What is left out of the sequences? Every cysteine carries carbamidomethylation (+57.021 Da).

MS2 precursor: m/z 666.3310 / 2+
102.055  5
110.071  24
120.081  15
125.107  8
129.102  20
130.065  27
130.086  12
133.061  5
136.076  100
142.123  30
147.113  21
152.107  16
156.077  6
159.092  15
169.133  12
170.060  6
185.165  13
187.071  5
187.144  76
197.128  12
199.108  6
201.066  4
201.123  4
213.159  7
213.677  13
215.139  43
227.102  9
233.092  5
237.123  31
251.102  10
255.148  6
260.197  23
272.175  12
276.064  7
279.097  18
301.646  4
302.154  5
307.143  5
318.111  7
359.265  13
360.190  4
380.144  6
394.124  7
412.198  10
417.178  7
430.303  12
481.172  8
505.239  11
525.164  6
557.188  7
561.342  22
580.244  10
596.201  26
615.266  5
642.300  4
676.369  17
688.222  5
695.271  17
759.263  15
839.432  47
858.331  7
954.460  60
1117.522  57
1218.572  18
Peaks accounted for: 136.076: imm(Y), 187.144: a2, 954.460: y8, 1117.522: y9, 839.432: y7, 215.139: b2, 260.197: y2, 561.342: y5, 147.113: y1, 129.102: y1-H2O, 1218.572: y10, 279.097: int. YD, 676.369: y6, 359.265: y3, 185.165: int. VI-CO, 197.128: b2-H2O, 430.303: y4, 130.086: y1-NH3, 251.102: int. YD-CO, 481.172: int. YDMA, 557.188: int. YDYD, 213.159: int. VI, 394.124: int. DYD, 417.178: int. DMAV, 318.111: int. DMA, 380.144: int. TYD, 525.164: int. DYDM, 302.154: int. MAV, 360.190: b3-H2O
Top candidate: LTYDYDMAVIK, 99%
PTMs: none
Chemical formula: C61H94N12O19S
Precursor error: -0.3 ppm
Backbone bonds with an ion: 10 of 10
Protein match: coagulation factor Xa (f10.L, Q6PAG2)
Residues: 308-318
Species: Xenopus laevis
Order not fixed by the main ion series: none

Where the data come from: Species: Xenopus laevis. Sample conditions: material: calvaria bone (frontoparietal); time: stage NF60 (metamorphic tadpole). The proteins were cleaved with trypsin. MS instrument: Q Exactive HF-X. Where isotope peaks gave a fragment's charge, it was converted to its singly charged m/z.